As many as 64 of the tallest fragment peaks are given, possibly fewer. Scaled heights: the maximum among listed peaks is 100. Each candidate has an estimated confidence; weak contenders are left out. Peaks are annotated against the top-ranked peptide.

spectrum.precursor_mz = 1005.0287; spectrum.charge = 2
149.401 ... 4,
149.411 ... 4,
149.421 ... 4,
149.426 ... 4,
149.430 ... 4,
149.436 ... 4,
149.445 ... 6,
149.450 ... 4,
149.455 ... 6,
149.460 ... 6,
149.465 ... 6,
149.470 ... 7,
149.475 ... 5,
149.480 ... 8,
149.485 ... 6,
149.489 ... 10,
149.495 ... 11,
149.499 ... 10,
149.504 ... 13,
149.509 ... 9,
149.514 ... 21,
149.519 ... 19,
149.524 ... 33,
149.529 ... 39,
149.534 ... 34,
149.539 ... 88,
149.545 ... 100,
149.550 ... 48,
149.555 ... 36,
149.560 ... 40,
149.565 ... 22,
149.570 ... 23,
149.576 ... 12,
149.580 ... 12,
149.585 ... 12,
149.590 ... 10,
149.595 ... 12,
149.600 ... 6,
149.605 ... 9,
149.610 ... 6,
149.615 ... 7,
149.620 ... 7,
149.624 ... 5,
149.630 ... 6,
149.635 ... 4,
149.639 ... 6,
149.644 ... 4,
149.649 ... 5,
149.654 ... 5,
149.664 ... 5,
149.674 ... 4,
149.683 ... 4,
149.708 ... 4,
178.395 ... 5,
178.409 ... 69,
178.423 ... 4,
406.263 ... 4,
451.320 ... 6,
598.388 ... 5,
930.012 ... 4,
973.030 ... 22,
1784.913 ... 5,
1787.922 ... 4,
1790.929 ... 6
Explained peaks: 451.320 [y1 +K(tmtpro)]; 598.388 [y2 +F]; 406.263 [b1 +(tmtpro)-T]; 973.030 [precursor-64(2+)]
Suggested sequence: (tmtpro)-TGTLTENNM(ox)EFK(tmtpro) (probable, 90%)
Modified residues: a TMTpro tag on the N-terminus, oxidation on M9 and a TMTpro tag on K12 | Calculated mass: 2008.0432 Da | Error: -0.2 ppm | Intensity explained: 4% | Bonds covered: 3 of 11 | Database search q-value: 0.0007 | Source protein: Phospholipid-transporting ATPase IH (ATP11A, P98196) | Protein positions: 416-427 | Protein's organism: Homo sapiens | Neutral mass: 2008.043 Da | Order not shown by the fragments: G2-E10

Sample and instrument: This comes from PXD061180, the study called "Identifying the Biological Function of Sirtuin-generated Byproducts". This one is from Homo sapiens. Sample details: strain: HCT116; material: cell lysate; extract: soluble fraction after 48-58 °C heat gradient; multiplexed treatments: water control, O-acetyl-ADP-ribose, ADP-ribose, nicotinamide, NAD, AMP (1 mM each). Cleavage enzyme: trypsin. Tandem mass spectra were obtained on Orbitrap Fusion Lumos by means of HCD fragmentation.